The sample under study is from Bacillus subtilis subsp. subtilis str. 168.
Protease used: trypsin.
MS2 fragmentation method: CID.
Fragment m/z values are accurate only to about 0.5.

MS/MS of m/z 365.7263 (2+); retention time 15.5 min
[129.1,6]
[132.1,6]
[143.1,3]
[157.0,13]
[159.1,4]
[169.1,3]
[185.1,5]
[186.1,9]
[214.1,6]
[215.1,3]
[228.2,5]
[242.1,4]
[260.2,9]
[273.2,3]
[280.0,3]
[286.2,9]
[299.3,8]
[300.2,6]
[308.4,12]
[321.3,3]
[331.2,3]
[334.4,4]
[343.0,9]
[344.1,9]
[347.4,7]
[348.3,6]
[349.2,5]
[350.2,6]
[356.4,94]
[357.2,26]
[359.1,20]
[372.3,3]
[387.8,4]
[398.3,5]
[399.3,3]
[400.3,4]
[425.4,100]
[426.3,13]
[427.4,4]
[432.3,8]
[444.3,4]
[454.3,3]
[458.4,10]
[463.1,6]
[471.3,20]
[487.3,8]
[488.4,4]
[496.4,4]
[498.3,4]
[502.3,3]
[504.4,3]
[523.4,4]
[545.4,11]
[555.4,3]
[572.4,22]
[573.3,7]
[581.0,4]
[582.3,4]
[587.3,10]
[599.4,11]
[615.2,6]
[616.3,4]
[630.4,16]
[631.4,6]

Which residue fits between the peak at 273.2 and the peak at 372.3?
Taking the difference yields 99.1, in agreement with valine (V), residue mass 99.1.

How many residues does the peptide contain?
Length: 7 residues.

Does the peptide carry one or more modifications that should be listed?
No, nothing to report.

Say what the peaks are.
132.1 = y1; 159.1 = b2; 260.2 = y2; 273.2 = b3; 356.4 = precursor-H2O^2; 372.3 = b4; 454.3 = b5-NH3; 458.4 = y4; 471.3 = b5; 555.4 = y5-NH3; 572.4 = y5; 573.3 = y5 13C; 599.4 = b6

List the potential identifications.
  ASNVVKL (0.95)

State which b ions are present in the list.
b2, b3, b4, b5 and b6.

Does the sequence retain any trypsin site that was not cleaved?
missed=1; after K6.

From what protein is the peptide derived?
Cold shock protein CspD (cspD, P51777), residues 60 to 66.

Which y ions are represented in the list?
y1, y2, y4 and y5.